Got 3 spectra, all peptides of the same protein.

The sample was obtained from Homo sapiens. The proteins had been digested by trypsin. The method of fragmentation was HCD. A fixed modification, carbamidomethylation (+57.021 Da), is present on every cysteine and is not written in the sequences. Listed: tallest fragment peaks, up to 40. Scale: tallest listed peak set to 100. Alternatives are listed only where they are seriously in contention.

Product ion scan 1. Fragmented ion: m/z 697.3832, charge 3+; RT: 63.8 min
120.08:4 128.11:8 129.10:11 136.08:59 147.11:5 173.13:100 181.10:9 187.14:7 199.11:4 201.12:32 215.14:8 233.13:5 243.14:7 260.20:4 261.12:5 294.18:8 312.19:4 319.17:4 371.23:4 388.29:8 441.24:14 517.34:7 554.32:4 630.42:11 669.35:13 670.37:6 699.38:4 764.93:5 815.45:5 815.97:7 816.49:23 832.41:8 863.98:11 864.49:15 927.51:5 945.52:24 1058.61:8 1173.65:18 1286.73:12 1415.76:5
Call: SIYPTLEIDIEGELQ(deam)KLK
Estimated confidence: 99%
Fragment annotation: 147.11 (y1) | 260.20 (y2) | 388.29 (y3) | 517.34 (y4) | 630.42 (y5) | 816.49 (y7) | 945.52 (y8) | 1058.61 (y9) | 1173.65 (y10) | 1286.73 (y11) | 1415.76 (y12) | 764.93 (y13(2+)) | 815.45 (y14(2+)) | 863.98 (y15(2+)) | 201.12 (b2) | 129.10 (y1-18) | 371.23 (y6-18(2+)) | 927.51 (y8-18) | 699.38 (y12-18(2+)) | 173.13 (a2) | 181.10 (internal PT-18) | 187.14 (internal TL-28) | 199.11 (internal PT) | 215.14 (internal TL) | 233.13 (internal YP-28) | 243.14 (internal LE) | 261.12 (internal YP) | 294.18 (internal PTL-18) | 312.19 (internal PTL) | 441.24 (internal PTLE) | 554.32 (internal PTLEI) | 669.35 (internal PTLEID) | 136.08 (imm Y) | 864.49 (y15(2+) 13C)

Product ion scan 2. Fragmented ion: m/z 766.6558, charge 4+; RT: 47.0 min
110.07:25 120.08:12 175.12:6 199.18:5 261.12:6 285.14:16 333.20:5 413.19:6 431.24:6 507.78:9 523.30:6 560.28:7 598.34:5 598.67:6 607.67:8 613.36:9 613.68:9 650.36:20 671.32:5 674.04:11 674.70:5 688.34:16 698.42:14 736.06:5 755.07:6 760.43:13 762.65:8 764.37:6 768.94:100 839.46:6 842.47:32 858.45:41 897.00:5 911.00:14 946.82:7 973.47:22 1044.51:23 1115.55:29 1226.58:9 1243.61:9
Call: RLIISDRAHIVFDFHQAADGIQEQQR
Estimated confidence: 99%
Fragment annotation: 175.12 (y1) | 431.24 (y3) | 560.28 (y4) | 688.34 (y5) | 858.45 (y7) | 973.47 (y8) | 1044.51 (y9) | 1115.55 (y10) | 1243.61 (y11) | 764.37 (y13(2+)) | 698.42 (b6) | 768.94 (b13(2+)) | 842.47 (b14(2+)) | 911.00 (b15(2+)) | 607.67 (b15(3+)) | 650.36 (b16(3+)) | 674.04 (b17(3+)) | 736.06 (b19(3+)) | 755.07 (b20(3+)) | 671.32 (y5-17) | 1226.58 (y11-17) | 523.30 (b9-17(2+)) | 760.43 (b13-17(2+)) | 285.14 (internal FH) | 413.19 (internal FHQ) | 110.07 (imm H) | 120.08 (imm F)

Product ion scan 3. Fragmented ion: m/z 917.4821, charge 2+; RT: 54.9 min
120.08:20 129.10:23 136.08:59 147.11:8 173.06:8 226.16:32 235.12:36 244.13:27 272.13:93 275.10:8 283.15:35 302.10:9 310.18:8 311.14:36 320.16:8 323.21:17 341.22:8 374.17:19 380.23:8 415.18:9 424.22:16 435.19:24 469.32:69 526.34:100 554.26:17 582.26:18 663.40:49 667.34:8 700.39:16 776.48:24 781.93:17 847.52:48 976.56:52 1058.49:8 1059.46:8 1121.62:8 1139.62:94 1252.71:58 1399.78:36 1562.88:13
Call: DGVYFLYEALHGPPKK
Estimated confidence: 99%
Fragment annotation: 147.11 (y1) | 469.32 (y4) | 526.34 (y5) | 663.40 (y6) | 776.48 (y7) | 847.52 (y8) | 976.56 (y9) | 1139.62 (y10) | 1252.71 (y11) | 1399.78 (y12) | 700.39 (y12(2+)) | 781.93 (y13(2+)) | 173.06 (b2) | 272.13 (b3) | 435.19 (b4) | 582.26 (b5) | 1058.49 (b9) | 129.10 (y1-18) | 1121.62 (y10-18) | 244.13 (a3) | 554.26 (a5) | 226.16 (internal PK) | 283.15 (internal YF-28) | 311.14 (internal YF) | 320.16 (internal GVY) | 323.21 (internal PPK) | 380.23 (internal GPPK) | 424.22 (internal YFL) | 120.08 (imm F) | 136.08 (imm Y)

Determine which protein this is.
Adenylosuccinate synthetase isozyme 2 (ADSS2, P30520).

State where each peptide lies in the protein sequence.
RLIISDRAHIVFDFHQAADGIQEQQR (126-151), SIYPTLEIDIEGELQKLK (204-221), DGVYFLYEALHGPPKK (233-248).

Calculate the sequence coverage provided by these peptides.
They cover 13% of the protein, 60 of its 456 residues.